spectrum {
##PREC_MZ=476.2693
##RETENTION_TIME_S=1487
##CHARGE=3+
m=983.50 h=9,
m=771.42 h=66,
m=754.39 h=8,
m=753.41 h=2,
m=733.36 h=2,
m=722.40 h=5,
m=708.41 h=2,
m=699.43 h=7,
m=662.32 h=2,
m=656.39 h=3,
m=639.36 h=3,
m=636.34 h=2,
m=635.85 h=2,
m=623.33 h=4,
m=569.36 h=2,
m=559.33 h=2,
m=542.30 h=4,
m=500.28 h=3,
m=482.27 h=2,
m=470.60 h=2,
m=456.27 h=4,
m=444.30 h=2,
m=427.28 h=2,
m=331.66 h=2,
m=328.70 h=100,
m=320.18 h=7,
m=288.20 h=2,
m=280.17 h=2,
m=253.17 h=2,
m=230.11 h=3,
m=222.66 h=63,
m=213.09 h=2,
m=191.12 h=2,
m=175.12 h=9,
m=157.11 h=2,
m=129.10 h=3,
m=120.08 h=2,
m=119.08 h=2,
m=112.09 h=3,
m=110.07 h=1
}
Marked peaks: {"328.70": "b5++", "771.42": "b6", "222.66": "y3++", "175.12": "y1", "983.50": "b8", "754.39": "b6-NH3", "320.18": "b5-NH3++", "456.27": "b3", "542.30": "y4-NH3", "639.36": "b5-NH3", "656.39": "b5", "112.09": "imm(R-NH3)", "500.28": "int(WLIS)", "157.11": "y1-H2O", "280.17": "y4++", "635.85": "y10++", "427.28": "y3-NH3", "470.60": "precursor-NH3+++", "482.27": "int(PDLR)", "753.41": "b6-H2O", "213.09": "int(DP)", "559.33": "y4", "569.36": "b4", "444.30": "y3"}
Proposed peptide: RWLISDPDLRR [confident, 99%]
Mods: none
Calculated mass: 1425.7841 Da
Error: +1.4 ppm
Share of listed intensity explained: 88%
Bonds covered: 8 of 10
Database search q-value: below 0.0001
Protein: Verru_Chthon cassette protein A (Amuc_0172, B2ULX2)
Residues: 136-146
Taxon: Akkermansia muciniphila
Order taken from the database: W2-L3, L9-R10

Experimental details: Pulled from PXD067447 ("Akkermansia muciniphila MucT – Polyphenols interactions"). Species of origin: Akkermansia muciniphila ATCC BAA-835. Conditions of this sample: strain: MucT (ATCC BAA-835); material: cells; medium: basal medium; treatment: vehicle control; time: 12 h. The protease used was trypsin. Peptides were fragmented with HCD and the spectra were recorded on Orbitrap Exploris 480.